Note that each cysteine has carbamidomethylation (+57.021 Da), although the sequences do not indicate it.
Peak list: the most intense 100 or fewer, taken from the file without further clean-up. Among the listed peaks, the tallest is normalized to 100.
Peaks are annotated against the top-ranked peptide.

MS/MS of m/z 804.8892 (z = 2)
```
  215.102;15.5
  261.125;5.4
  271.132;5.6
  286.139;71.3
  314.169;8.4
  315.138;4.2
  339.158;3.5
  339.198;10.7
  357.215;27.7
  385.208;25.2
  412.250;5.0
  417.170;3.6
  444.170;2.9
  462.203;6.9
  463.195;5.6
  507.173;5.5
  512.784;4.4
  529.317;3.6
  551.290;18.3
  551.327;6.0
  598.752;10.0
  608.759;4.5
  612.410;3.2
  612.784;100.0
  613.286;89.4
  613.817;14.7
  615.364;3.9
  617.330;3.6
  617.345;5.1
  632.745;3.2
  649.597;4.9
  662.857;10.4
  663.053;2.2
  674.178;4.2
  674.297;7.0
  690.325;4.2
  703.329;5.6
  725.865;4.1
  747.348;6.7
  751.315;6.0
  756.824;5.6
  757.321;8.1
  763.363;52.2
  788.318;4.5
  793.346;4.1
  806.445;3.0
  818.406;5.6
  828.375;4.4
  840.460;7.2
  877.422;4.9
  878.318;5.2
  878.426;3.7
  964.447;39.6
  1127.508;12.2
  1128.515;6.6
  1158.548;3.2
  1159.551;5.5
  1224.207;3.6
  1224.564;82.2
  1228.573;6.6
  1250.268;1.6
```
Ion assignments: y4 at 551.29, y6 +PD at 763.36, y7 +N at 877.42, y8 +S at 964.45, y9 +Y at 1127.51, y10 +P at 1224.56, y10^2+ at 612.78, b2 +VD at 215.10, b3 +A at 286.14, b4 +V at 385.21, a4 at 357.22, int PY at 261.13, y10^2+ 13C at 613.29, y7 13C at 878.43, y9 13C at 1128.52
Proposed peptide: VDAVPYSNPDNYVR
Confidence: very high, 99%
Elemental formula: C71H105N19O24
Explained intensity: 69%
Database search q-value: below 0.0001
Observed mass: 1607.764 Da
Specificity: one end was not made by the enzyme

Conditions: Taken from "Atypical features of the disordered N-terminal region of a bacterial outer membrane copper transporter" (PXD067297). Origin (species): Caulobacter vibrioides NA1000. Experimental condition: strain: NA1000; medium: PYE. The protease used was trypsin. Instrument used: timsTOF Pro.